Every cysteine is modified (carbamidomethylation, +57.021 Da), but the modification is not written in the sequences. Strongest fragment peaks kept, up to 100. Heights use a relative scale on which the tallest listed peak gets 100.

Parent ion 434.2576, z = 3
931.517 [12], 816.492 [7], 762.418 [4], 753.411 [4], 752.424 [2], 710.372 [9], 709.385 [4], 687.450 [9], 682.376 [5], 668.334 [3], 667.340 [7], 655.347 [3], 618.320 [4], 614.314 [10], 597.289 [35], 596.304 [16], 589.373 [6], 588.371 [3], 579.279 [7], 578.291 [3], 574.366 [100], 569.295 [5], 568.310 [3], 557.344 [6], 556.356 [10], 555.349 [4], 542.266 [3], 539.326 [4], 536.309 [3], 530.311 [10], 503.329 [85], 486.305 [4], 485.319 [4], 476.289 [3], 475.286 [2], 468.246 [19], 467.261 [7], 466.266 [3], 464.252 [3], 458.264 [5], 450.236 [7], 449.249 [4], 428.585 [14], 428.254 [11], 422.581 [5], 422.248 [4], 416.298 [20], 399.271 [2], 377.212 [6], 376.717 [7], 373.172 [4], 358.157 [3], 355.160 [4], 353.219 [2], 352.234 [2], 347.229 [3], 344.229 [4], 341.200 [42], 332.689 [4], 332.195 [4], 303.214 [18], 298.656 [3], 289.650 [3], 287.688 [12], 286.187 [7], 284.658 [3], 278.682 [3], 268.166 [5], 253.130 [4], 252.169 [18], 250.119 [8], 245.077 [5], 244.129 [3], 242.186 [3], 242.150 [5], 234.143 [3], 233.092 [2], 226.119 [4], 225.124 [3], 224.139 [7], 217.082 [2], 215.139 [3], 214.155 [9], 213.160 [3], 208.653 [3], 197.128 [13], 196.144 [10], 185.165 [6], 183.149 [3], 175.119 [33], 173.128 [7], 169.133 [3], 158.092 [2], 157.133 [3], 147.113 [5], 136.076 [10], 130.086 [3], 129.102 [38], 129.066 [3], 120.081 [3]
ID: QLKDEIASLKR [confident]
PTMs: none
Monoisotopic mass: 1299.7510 Da
Cleavages seen: 9 of 10
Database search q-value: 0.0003
Order not fixed by the main ion series: Q1-L2
Labelled peaks:
158.092 y1-NH3
175.119 y1
208.653 y3++
214.155 a2
217.082 int(DE-CO)
224.139 b2-H2O
225.124 b2-NH3
242.150 b2
242.186 int(LK)
244.129 int(KD)
245.077 int(DE)
252.169 y4++
278.682 y5-H2O++
286.187 y2-NH3
287.688 y5++
298.656 b5-H2O++
303.214 y2
344.229 y6++
352.234 b3-H2O
353.219 b3-NH3
355.160 int(KDE-H2O)
373.172 int(KDE)
399.271 y3-NH3
416.298 y3
428.254 precursor-H2O+++
428.585 precursor-NH3+++
466.266 y8++
467.261 b4-H2O
468.246 b4-NH3
485.319 y4-H2O
486.305 y4-NH3
503.329 y4
530.311 y9++
556.356 y5-H2O
557.344 y5-NH3
574.366 y5
596.304 b5-H2O
597.289 b5-NH3
614.314 b5
687.450 y6
709.385 b6-H2O
710.372 b6-NH3
816.492 y7
931.517 y8

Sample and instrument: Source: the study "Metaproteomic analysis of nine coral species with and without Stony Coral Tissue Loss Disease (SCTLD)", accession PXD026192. Metaproteomic survey of the coral holobiont in nine reef-building coral species sampled as apparently healthy colonies or colonies with Stony Coral Tissue Loss Disease (SCTLD), to find molecular traits of disease progression shared across species. The runs here cover six species. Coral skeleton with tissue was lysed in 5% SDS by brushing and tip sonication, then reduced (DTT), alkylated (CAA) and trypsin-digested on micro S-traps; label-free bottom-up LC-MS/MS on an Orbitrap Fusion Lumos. Sample conditions: organism: Dichocoenia stokesii; material: coral nubbin (tissue with skeleton). Enzyme: trypsin. The data come from Orbitrap Fusion Lumos.